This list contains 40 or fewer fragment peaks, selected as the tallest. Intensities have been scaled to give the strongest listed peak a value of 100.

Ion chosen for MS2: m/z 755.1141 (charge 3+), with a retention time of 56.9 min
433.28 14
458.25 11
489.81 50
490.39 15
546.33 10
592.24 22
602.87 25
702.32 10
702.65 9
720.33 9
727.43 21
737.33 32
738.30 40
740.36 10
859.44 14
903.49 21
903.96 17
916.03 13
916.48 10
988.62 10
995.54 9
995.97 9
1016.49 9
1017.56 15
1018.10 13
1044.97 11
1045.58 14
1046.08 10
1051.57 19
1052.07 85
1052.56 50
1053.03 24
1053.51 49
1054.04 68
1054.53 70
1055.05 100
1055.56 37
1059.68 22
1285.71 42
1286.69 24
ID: [TMTpro]-QIK[TMTpro]PEAQTTAEIAVR
Confidence: 0.99
Could also be: -
Calculated mass: 2262.3193 Da; Mass error: +0.5 ppm; From protein: L-arabinose-binding periplasmic protein AraF (KY5_6183, A0A291QHL6)
Marked peaks: {"489.81": "b3 2+", "1285.71": "y12", "602.87": "b5 2+", "1286.69": "y12 isotope", "1059.68": "y10", "903.49": "b11 2+", "859.44": "y13 2+", "433.28": "b1", "1045.58": "b14 2+", "916.03": "y14 2+", "458.25": "y4", "702.32": "b7 2+", "988.62": "y9", "546.33": "b2", "995.97": "b13 2+"}

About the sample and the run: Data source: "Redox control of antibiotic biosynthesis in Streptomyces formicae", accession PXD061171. organism=Streptomyces formicae. Sample details: material: whole-cell biomass; medium: SFM agar; time: 5 days growth. The protease here was trypsin. Instrument and fragmentation method: Orbitrap Eclipse, CID. Fragment tolerance: 0.5 m/z.